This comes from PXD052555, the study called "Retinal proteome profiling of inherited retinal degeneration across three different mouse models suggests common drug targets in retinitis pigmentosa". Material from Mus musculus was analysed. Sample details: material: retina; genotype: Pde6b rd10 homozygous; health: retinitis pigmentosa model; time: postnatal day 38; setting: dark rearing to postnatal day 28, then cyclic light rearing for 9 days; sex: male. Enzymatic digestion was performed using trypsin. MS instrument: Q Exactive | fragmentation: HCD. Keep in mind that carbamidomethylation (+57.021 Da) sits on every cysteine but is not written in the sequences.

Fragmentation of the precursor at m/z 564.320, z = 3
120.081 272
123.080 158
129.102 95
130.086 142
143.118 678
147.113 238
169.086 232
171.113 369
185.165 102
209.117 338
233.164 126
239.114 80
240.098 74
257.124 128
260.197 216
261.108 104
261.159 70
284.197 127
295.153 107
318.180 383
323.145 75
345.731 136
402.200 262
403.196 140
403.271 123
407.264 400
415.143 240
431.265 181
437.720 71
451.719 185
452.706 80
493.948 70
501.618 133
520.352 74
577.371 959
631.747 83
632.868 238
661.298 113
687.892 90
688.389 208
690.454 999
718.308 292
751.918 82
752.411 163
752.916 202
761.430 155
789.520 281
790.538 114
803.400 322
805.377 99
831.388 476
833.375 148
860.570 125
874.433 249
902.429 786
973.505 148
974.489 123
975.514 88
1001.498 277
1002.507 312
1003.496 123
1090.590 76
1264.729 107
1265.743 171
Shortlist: {"AVQQPDGLAVLGIFLK with a sodium ion in place of a proton (+21.982 Da) (unlocalised)": "good, 90%"}
Protein match: Carbonic anhydrase 2 (Ca2, P00920) | Location: 133-148 | Taxon: Mus musculus
Assignments:
120.081 272 immonium F
123.080 158 none
129.102 95 y1-H2O
130.086 142 y1-NH3
143.118 678 a2
147.113 238 y1
169.086 232 none
171.113 369 b2
185.165 102 none
209.117 338 none
233.164 126 internal IF-CO
239.114 80 none
240.098 74 none
257.124 128 internal QQ
260.197 216 y2
261.108 104 none
261.159 70 internal IF
284.197 127 internal LAV
295.153 107 none
318.180 383 internal GIF
323.145 75 none
345.731 136 y6++
402.200 262 none
403.196 140 none
403.271 123 none
407.264 400 y3
415.143 240 none
431.265 181 internal LGIF
437.720 71 none
451.719 185 none
452.706 80 none
493.948 70 none
501.618 133 none
520.352 74 y4
577.371 959 y5
631.747 83 none
632.868 238 y12++
661.298 113 b6
687.892 90 y13-H2O++
688.389 208 y13-NH3++
690.454 999 y6
718.308 292 b7
751.918 82 y14-H2O++
752.411 163 y14-NH3++
752.916 202 y14-NH3++ 13C
761.430 155 none
789.520 281 y7
790.538 114 none
803.400 322 a8
805.377 99 none
831.388 476 b8
833.375 148 none
860.570 125 y8
874.433 249 none
902.429 786 b9
973.505 148 a10
974.489 123 none
975.514 88 none
1001.498 277 b10
1002.507 312 b10 13C
1003.496 123 none
1090.590 76 none
1264.729 107 y12
1265.743 171 none